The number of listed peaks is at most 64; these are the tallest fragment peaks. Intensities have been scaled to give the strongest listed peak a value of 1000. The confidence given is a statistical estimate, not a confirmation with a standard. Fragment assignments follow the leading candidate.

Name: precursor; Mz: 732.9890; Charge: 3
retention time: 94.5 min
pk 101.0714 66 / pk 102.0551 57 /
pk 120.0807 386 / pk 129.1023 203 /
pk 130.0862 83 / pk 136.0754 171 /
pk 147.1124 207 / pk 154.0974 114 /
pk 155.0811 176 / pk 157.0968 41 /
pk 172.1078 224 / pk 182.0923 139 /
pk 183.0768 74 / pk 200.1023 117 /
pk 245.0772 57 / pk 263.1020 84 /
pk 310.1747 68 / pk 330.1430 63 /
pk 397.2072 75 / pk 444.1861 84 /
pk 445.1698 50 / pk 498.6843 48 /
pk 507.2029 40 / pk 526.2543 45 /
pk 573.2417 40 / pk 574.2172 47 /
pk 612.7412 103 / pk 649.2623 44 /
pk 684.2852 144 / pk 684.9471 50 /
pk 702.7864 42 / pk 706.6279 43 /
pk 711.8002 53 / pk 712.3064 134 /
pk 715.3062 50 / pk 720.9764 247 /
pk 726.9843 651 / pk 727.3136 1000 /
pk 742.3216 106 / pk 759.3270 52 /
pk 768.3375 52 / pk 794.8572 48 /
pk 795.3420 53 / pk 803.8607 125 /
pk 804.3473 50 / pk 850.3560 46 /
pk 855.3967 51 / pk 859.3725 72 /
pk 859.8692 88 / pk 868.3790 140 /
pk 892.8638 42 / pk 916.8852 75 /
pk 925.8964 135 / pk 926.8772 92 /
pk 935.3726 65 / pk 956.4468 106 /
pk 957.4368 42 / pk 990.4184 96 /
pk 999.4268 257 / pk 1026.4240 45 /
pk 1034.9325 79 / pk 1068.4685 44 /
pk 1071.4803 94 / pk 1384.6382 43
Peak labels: 147.1124 y1+; 310.1747 y2+; 397.2072 y3+; 526.2543 y4+; 742.3216 y6+; 855.3967 y7+; 956.4468 y8+; 1071.4803 y9+; 711.8002 y12++; 768.3375 y13++; 803.8607 y14++; 868.3790 y15++; 925.8964 y16++; 999.4268 y17++; 1034.9325 y18++; 200.1023 b2+; 129.1023 y1-H2O+; 130.0862 y1-NH3+; 702.7864 y12-H2O++; 759.3270 y13-H2O++; 794.8572 y14-H2O++; 795.3420 y14-NH3++; 859.3725 y15-H2O++; 859.8692 y15-NH3++; 916.8852 y16-H2O++; 990.4184 y17-H2O++; 1026.4240 y18-NH3++; 182.0923 b2-H2O+; 183.0768 b2-NH3+; 330.1430 b3-NH3+; 444.1861 b4-H2O+; 445.1698 b4-NH3+; 574.2172 b5-NH3+; 101.0714 a1+; 172.1078 a2+; 726.9843 precursor-H2O+++; 727.3136 precursor-NH3+++; 245.0772 DE internal; 263.1020 FD internal; 102.0551 imm. E; 120.0807 imm. F; 136.0754 imm. Y
Call: QAFDEAIAELDTLSEESYK + a calcium ion in place of two protons (+37.947 Da) (site open)
Confidence in the match: fairly high
Not ruled out: none found
Measured neutral mass: 2195.945 Da

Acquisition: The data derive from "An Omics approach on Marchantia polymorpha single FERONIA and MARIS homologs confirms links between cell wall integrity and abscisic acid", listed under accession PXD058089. Source species: Marchantia polymorpha. Sample details: run type: fraction series; material: thallus with rhizoids; pooled conditions: Tak-1, Tak-2, Mpfer-1, Mpmri-1; extract: strong cation exchange fractionation; fraction: SCX fraction 5. The protein sample was treated with trypsin for digestion. Peptides were fragmented with HCD and the spectra were recorded on Q Exactive Plus.